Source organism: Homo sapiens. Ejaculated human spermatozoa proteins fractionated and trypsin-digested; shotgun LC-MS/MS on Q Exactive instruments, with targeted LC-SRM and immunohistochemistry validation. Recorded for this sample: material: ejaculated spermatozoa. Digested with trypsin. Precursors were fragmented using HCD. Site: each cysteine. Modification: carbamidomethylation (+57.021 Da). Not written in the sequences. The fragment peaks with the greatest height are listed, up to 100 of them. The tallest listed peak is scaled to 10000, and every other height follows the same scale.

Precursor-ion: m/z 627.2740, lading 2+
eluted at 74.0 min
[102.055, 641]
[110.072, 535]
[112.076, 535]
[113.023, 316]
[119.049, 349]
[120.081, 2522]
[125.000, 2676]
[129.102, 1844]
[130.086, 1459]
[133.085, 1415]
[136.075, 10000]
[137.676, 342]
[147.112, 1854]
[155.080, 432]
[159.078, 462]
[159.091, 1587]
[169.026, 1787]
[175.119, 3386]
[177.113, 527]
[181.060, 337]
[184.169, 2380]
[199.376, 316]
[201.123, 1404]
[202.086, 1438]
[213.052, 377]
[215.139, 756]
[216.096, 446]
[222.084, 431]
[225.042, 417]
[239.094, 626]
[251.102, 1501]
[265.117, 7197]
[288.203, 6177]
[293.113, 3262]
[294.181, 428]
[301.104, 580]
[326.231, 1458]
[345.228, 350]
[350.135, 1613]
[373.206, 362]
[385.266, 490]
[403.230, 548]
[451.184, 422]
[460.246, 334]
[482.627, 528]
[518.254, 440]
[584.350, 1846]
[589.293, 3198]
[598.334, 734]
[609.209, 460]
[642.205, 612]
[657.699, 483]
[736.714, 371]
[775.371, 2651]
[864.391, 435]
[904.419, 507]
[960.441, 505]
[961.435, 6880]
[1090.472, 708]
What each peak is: 175.119 [y1], 288.203 [y2], 403.230 [y3], 518.254 [y4], 589.293 [y5], 775.371 [y6], 904.419 [y7], 961.435 [y8], 1090.472 [y9], 293.113 [b2], 350.135 [b3], 265.117 [a2], 102.055 [imm E], 136.075 [imm Y], 159.091 [imm W]
Top candidate: YEGEWAN[+0.9840]DLR
Confidence: 99%
Molecular formula: C55H76N14O20 | Calculated monoisotopic mass: 1252.5360 Da | Intensity explained: 56% | Backbone bonds with an ion: 9 of 9 | Taxon: Homo sapiens | Residues whose order the peaks leave open: none